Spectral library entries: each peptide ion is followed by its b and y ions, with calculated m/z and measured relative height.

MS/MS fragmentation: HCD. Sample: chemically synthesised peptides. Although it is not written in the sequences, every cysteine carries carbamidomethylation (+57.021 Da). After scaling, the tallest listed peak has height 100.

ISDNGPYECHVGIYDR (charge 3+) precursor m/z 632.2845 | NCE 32
175.119 38 y1
201.123 32 b2
290.146 12 y2
316.150 5 b3
430.225 5 y7²⁺
453.209 34 y3
487.215 3 b5
510.240 14 y8²⁺
566.293 9 y4
574.761 13 y9²⁺
623.315 100 y5
656.293 14 y10²⁺
704.819 64 y11²⁺
722.383 37 y6
733.330 66 y12²⁺
790.352 34 y13²⁺
803.354 2 b14²⁺
847.865 25 y14²⁺
859.442 30 y7
891.381 55 y15²⁺
1019.473 33 y8
1148.515 18 y9
1311.579 7 y10
1329.553 3 b12
1408.631 6 y11
1465.653 3 y12

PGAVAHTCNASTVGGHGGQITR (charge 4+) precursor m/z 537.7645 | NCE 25
155.081 11 b2
226.119 4 b3
267.145 7 b6²⁺
317.669 8 b7²⁺
384.709 10 y7²⁺
396.224 6 b5
441.731 10 y9²⁺
454.706 6 b9²⁺
490.224 19 b10²⁺
506.569 19 b16³⁺
525.576 8 b17³⁺
539.258 14 y16³⁺
541.789 7 y11²⁺
584.945 9 y17³⁺
585.305 23 y12²⁺
608.624 6 y18³⁺
620.823 10 y13²⁺
631.352 17 y6
641.646 7 y19³⁺
665.326 23 y20³⁺
677.845 13 y14²⁺
684.333 100 y21³⁺
757.860 9 y15²⁺
808.384 14 y16²⁺

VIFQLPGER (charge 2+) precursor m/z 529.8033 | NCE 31
175.119 5 y1
213.160 28 b2
229.622 2 y4²⁺
286.164 1 y5²⁺
304.162 1 y2
350.193 1 y6²⁺
360.228 3 b3
361.183 2 y3
423.727 4 y7²⁺
458.236 65 y4
488.287 4 b4
571.320 40 y5
601.371 2 b5
699.378 30 y6
846.447 100 y7
959.531 5 y8

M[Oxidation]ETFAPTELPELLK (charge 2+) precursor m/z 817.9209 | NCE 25
147.113 2 y1
260.197 3 y2
277.085 32 b2
373.281 2 y3
378.133 20 b3
471.779 1 y8²⁺
502.324 1 y4
520.305 7 y9²⁺
525.201 10 b4
555.824 2 y10²⁺
596.238 33 b5
599.376 18 y5
629.358 1 y11²⁺
679.882 1 y12²⁺
693.291 1 b6
712.460 6 y6
744.403 1 y13²⁺
794.339 1 b7
841.503 2 y7
923.382 1 b8
942.551 2 y8
1036.466 3 b9
1039.603 100 y9
1110.641 29 y10
1133.518 1 b10
1257.709 18 y11
1262.561 1 b11
1358.757 13 y12
1375.645 1 b12
1487.799 1 y13
1488.729 1 b13

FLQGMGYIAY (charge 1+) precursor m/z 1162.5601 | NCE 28
182.081 2 y1
253.118 5 y2
261.160 17 b2
366.202 8 y3
389.218 31 b3
446.240 44 b4
529.266 4 y4
577.280 31 b5
586.287 3 y5
634.302 33 b6
717.328 5 y6
774.349 12 y7
797.365 100 b7
902.408 17 y8
910.449 49 b8
981.486 26 b9

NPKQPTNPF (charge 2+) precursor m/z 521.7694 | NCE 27
166.086 2 y1
212.103 2 b2
263.139 100 y2
333.682 1 b6²⁺
340.198 4 b3
377.182 5 y3
390.704 3 b7²⁺
439.230 3 b8²⁺
464.748 8 y8²⁺
468.257 12 b4
478.230 1 y4
575.282 5 y5
666.357 8 b6
703.341 2 y6
780.400 32 b7
831.436 3 y7
928.489 1 y8

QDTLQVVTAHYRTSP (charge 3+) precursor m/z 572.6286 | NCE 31
116.071 43 y1
203.103 7 y2
244.093 17 b2
312.161 40 y5²⁺
345.140 8 b3
380.690 37 y6²⁺
416.209 13 y7²⁺
460.251 8 y4
466.733 52 y8²⁺
516.267 62 y9²⁺
565.801 95 y10²⁺
623.315 63 y5
629.831 62 y11²⁺
685.352 39 b6
686.373 39 y12²⁺
736.896 18 y13²⁺
760.374 62 y6
794.410 14 y14²⁺
831.411 41 y7
932.458 100 y8
1031.527 48 y9
1130.595 19 y10

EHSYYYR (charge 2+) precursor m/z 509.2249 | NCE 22
175.119 4 y1
267.109 52 b2
338.182 8 y2
354.141 6 b3
444.704 27 y6²⁺
501.246 17 y3
517.204 1 b4
664.309 22 y4
680.267 2 b5
751.341 100 y5
843.331 1 b6

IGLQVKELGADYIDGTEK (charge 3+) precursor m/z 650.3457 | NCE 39
147.113 37 y1
171.113 58 b2
276.155 27 y2
284.197 13 b3
377.203 19 y3
412.255 18 b4
434.225 90 y4
511.324 10 b5
549.251 100 y5
562.819 2 b11²⁺
639.419 3 b6
662.336 55 y6
719.857 5 y13²⁺
768.461 17 b7
825.399 30 y7
881.545 4 b8
918.473 2 y17²⁺
938.567 3 b9
940.426 21 y8
1009.604 1 b10
1011.463 9 y9
1068.484 26 y10
1124.631 6 b11
1181.568 14 y11
1310.611 9 y12
1438.706 5 y13
1537.774 2 y14

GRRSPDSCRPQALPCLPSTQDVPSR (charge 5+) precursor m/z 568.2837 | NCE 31
175.119 3 y1
180.106 1 y3²⁺
262.151 1 y2
335.175 10 b6²⁺
351.182 1 y6²⁺
359.204 25 y3
401.706 1 y7²⁺
433.211 1 b11³⁺
456.890 5 b12³⁺
458.272 19 y4
493.749 15 y9²⁺
494.585 34 b13³⁺
526.935 5 b14³⁺
573.299 26 y5
580.279 100 b15³⁺
617.974 52 b16³⁺
650.325 1 b17³⁺
669.343 1 b6
679.335 6 b18³⁺
684.831 1 b12²⁺
701.358 16 y6
713.018 1 b19³⁺
741.373 6 b13²⁺
794.046 3 b21³⁺
794.383 5 y21³⁺
802.405 9 y7
869.915 1 b15²⁺
883.449 1 y16²⁺
889.437 9 y8
926.457 3 b16²⁺
927.461 3 y24³⁺
986.490 14 y9